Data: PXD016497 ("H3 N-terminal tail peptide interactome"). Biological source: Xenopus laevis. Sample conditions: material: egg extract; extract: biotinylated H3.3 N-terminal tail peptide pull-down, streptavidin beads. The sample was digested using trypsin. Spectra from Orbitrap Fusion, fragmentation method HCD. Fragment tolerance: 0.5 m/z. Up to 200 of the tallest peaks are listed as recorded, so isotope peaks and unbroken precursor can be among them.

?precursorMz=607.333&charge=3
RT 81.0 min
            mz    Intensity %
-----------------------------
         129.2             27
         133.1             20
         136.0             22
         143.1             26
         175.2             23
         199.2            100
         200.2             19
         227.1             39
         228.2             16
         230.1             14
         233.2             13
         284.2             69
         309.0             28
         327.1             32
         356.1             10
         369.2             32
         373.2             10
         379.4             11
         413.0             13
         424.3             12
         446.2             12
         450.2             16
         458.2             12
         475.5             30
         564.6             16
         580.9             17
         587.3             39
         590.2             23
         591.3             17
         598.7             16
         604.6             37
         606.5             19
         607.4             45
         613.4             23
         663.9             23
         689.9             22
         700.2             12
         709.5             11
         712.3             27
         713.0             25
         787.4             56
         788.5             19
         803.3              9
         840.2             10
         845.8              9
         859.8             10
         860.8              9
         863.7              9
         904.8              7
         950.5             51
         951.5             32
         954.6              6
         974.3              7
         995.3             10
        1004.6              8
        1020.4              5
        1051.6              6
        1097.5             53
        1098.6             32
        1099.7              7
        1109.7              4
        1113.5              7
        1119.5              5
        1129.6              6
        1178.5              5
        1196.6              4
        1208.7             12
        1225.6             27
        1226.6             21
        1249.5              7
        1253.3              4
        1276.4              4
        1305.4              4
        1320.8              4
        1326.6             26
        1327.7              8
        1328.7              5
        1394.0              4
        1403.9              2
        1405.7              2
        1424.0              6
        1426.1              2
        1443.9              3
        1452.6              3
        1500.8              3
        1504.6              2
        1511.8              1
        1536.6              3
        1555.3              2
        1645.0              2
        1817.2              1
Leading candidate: LLGIPTQFYSLHFQR
Confidence in the match: 99%
PTMs: none
Molecular formula: C87H130N22O21
Calculated mass: 1818.9781 Da
Bond coverage: 11 of 14
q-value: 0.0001
Precursor neutral mass: 1818.977 Da
Stretches of unproven order: S10-L11, F13-Q14
Assignments: 136.0: Imm-Y | 175.2: y1 | 199.2: a2 | 227.1: b2 | 284.2: b3 | 450.2: y3 | 475.5: y11³⁺ or y7²⁺ | 587.3: y4 | 613.4: y9²⁺ | 663.9: y10²⁺ | 712.3: y11²⁺ | 787.4: y6 | 788.5: y6 isotope | 950.5: y7 | 951.5: y7 isotope | 1097.5: y8 | 1098.6: y8 isotope | 1225.6: y9 | 1226.6: y9 isotope | 1326.6: y10 | 1327.7: y10 isotope | 1405.7: y11-H2O | 1500.8: b13-NH3 | 1536.6: y12